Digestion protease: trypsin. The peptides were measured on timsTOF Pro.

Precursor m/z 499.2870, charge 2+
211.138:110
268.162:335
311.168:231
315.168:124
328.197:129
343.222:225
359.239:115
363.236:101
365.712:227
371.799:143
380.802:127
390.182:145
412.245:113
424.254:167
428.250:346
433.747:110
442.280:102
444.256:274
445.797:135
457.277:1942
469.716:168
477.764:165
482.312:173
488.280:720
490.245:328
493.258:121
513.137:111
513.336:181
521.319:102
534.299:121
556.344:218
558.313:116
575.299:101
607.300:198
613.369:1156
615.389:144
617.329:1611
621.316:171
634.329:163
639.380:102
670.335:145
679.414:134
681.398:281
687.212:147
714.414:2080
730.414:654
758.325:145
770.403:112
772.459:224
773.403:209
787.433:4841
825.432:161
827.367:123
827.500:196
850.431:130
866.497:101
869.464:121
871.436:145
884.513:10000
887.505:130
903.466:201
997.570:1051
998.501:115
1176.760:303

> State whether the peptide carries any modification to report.
Modifications to report: none.

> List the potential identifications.
IPGIEEAIR (near certain, 99%)

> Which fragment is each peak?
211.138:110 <?>
268.162:335 <b3>
311.168:231 <?>
315.168:124 <?>
328.197:129 <?>
343.222:225 <?>
359.239:115 <y3>
363.236:101 <b4-H2O>
365.712:227 <y6++>
371.799:143 <?>
380.802:127 <?>
390.182:145 <?>
412.245:113 <?>
424.254:167 <?>
428.250:346 <?>
433.747:110 <y8-H2O++>
442.280:102 <?>
444.256:274 <?>
445.797:135 <?>
457.277:1942 <?>
469.716:168 <?>
477.764:165 <?>
482.312:173 <?>
488.280:720 <y4>
490.245:328 <?>
493.258:121 <?>
513.137:111 <?>
513.336:181 <?>
521.319:102 <?>
534.299:121 <?>
556.344:218 <?>
558.313:116 <?>
575.299:101 <?>
607.300:198 <?>
613.369:1156 <?>
615.389:144 <?>
617.329:1611 <y5>
621.316:171 <b6-H2O>
634.329:163 <?>
639.380:102 <?>
670.335:145 <?>
679.414:134 <?>
681.398:281 <?>
687.212:147 <?>
714.414:2080 <?>
730.414:654 <y6>
758.325:145 <?>
770.403:112 <y7-NH3>
772.459:224 <?>
773.403:209 <?>
787.433:4841 <y7>
825.432:161 <?>
827.367:123 <?>
827.500:196 <?>
850.431:130 <?>
866.497:101 <?>
869.464:121 <?>
871.436:145 <?>
884.513:10000 <?>
887.505:130 <?>
903.466:201 <?>
997.570:1051 <prec>
998.501:115 <?>
1176.760:303 <?>
Likely co-fragmented peptide: IGITGVPGVGK (2+), giving 457.277 y5, 556.344 y6, 613.369 y7, 714.414 y8, 827.500 y9